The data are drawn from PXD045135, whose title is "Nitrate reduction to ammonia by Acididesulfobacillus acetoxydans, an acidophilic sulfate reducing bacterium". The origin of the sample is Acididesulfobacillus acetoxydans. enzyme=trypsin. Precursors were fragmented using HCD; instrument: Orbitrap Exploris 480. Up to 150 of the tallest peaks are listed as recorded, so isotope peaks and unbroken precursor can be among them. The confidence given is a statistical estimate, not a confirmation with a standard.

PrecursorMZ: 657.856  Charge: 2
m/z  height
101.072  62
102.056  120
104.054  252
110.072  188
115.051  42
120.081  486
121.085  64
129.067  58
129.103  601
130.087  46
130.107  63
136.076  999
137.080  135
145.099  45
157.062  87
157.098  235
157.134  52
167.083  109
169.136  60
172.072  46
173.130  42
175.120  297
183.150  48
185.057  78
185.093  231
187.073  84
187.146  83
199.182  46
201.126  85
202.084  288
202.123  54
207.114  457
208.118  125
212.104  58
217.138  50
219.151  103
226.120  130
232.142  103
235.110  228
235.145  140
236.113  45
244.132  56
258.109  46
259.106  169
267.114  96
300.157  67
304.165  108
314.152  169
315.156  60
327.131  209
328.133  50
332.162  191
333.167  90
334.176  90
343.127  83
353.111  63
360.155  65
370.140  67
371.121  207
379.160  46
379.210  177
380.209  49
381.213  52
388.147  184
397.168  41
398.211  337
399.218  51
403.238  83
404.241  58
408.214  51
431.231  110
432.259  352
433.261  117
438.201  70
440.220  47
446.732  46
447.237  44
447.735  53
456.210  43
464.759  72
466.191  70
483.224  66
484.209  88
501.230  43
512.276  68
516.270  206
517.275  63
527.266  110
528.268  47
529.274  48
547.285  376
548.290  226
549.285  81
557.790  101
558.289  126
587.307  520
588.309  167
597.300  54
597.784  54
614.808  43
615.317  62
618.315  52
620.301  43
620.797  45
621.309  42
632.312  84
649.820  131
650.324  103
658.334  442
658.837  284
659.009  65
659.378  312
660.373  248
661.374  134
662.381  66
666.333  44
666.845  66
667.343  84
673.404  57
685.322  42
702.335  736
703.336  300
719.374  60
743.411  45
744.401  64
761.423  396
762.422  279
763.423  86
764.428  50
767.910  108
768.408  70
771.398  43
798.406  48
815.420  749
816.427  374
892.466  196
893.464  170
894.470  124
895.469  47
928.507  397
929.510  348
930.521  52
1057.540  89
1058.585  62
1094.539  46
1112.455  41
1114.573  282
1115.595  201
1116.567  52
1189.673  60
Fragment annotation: 130.087 is y1-NH3+; 173.130 is a2+; 201.126 is b2+; 408.214 is y7++; 464.759 is y8++; 549.285 is b10++; 557.790 is y10++; 558.289 is y10++ M+1; 587.307 is b6+; 588.309 is b6+ M+1; 743.411 is b7+; 798.406 is y7-NH3+; 815.420 is y7+; 816.427 is y7+ M+1; 928.507 is y8+; 929.510 is y8+ M+1; 930.521 is y8+ M+2; 1114.573 is y10+
Best match: TVEGISRQPEAK [0.80]